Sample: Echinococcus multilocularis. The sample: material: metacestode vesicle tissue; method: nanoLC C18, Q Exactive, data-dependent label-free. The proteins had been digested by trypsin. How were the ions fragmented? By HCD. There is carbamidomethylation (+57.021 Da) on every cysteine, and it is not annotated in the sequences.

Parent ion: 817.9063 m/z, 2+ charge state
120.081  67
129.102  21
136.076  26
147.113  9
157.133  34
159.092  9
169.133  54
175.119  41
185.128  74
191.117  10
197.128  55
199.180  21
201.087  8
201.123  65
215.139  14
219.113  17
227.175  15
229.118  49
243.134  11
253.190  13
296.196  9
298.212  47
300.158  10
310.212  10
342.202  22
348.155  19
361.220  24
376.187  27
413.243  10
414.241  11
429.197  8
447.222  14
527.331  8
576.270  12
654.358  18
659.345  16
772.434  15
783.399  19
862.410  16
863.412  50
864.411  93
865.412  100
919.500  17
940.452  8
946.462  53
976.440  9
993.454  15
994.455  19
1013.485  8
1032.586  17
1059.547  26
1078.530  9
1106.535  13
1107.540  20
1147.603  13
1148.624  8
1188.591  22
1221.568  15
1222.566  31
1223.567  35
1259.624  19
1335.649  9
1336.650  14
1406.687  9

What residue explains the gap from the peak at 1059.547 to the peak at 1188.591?
Difference 129.044, in line with glutamate (E) (residue mass 129.043).

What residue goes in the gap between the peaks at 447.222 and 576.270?
Subtraction gives 129.048, which matches the residue mass of glutamate (E) (129.043).

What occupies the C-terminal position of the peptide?
K (lysine).

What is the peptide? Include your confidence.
{"DIFAEIYESTYRK": "secure, 99%"}

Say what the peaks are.
120.081: Imm-F | 129.102: y1-18 | 136.076: Imm-Y | 147.113: y1 | 201.123: a2 | 229.118: b2 | 348.155: internal FAE | 376.187: b3 | 447.222: b4 | 576.270: b5 | 654.358: y5 | 783.399: y6 | 946.462: y7 | 1059.547: y8 | 1188.591: y9 | 1259.624: y10 | 1406.687: y11

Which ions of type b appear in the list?
b2, b3, b4 and b5.

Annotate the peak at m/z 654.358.
The ion y5 gives the peak at m/z 654.358; it corresponds to the last 5 residues (STYRK), charge 1+.

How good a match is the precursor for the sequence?
We calculate m/z 817.9067, so the error is -0.5 ppm.